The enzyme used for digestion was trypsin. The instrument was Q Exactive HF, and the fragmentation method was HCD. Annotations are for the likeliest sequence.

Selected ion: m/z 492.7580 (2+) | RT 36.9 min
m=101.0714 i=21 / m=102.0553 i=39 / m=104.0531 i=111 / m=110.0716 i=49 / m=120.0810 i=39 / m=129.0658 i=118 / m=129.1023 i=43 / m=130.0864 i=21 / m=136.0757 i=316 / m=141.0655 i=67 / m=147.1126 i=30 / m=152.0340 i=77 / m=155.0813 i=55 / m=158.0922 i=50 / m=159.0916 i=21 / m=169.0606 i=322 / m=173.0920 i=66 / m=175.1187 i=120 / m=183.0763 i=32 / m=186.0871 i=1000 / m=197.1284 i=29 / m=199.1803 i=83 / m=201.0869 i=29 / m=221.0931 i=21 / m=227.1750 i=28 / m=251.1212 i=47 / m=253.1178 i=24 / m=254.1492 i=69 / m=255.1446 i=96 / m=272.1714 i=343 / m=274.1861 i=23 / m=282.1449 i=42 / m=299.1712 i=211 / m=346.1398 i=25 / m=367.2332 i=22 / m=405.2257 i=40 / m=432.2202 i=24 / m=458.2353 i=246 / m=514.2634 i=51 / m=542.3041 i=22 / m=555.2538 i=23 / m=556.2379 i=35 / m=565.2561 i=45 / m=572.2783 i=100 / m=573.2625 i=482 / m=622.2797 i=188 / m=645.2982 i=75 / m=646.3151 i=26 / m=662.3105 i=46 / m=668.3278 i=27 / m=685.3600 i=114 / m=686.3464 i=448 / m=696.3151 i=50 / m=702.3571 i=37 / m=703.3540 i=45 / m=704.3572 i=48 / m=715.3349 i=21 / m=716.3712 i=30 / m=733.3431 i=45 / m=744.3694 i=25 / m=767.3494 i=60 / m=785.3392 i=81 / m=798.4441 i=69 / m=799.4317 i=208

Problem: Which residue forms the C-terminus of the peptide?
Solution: R (arginine).

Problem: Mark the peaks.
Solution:
175.1187 → y1 +R
272.1714 → y2 +P
458.2353 → y4 +GE
573.2625 → y5 +N(deam)
686.3464 → y6 +L
799.4317 → y7 +I
186.0871 → b2 +GQ
299.1712 → b3 +I
255.1446 → y2-NH3
555.2538 → y5-H2O
556.2379 → y5-NH3
169.0606 → b2-NH3
282.1449 → b3-NH3
696.3151 → b7-NH3
158.0922 → a2
199.1803 → IL-CO internal
227.1750 → IL internal
101.0714 → immonium Q
102.0553 → immonium E

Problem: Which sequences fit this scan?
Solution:
  GQILN(deam)GEPR (firm, 99%)

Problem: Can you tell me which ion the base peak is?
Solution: The ion observed at m/z 186.0871 is b2. It represents the first 2 residues (GQ), charge 1+.